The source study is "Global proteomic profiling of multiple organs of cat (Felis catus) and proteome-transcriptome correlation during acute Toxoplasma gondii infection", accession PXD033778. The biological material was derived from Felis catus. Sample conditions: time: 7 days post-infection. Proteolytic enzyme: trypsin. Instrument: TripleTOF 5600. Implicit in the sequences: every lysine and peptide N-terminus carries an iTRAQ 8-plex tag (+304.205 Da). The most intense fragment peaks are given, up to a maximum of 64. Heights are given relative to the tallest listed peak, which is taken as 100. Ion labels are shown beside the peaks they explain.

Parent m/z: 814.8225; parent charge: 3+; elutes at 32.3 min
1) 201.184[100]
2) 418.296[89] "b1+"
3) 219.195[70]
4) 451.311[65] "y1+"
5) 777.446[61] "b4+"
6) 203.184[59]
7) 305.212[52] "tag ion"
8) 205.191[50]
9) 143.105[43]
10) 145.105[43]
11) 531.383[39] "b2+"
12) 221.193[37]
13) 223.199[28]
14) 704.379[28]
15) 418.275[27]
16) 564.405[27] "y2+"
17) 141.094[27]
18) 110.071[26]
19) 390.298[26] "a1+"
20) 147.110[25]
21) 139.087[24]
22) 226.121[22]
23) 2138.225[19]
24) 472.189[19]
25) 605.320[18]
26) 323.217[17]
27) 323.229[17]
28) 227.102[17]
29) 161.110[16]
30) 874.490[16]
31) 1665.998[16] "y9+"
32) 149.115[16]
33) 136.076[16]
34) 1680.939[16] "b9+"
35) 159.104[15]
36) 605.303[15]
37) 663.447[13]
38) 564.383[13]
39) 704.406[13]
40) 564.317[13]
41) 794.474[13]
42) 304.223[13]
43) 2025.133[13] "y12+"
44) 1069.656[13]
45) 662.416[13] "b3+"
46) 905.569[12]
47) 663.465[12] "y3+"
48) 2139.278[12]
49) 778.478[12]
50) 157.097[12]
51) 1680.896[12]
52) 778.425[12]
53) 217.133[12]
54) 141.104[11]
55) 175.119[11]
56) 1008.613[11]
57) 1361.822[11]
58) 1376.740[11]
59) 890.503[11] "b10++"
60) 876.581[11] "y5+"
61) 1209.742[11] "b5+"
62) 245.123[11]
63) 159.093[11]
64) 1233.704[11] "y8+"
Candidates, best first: {"ILMDKPEMNVVLK": "99%"}
Mods: only the fixed ones
Formula: C89[13C]21H192N25[15N]3O28S2
Calculated monoisotopic mass: 2441.4518 Da
Precursor mass error: -2.5 ppm
Intensity explained: 31%
Protein match: Aminopeptidase (NPEPPS, A0ABI7XWW4)
Protein's organism: Felis catus
Residues the ladder does not order: P6-M8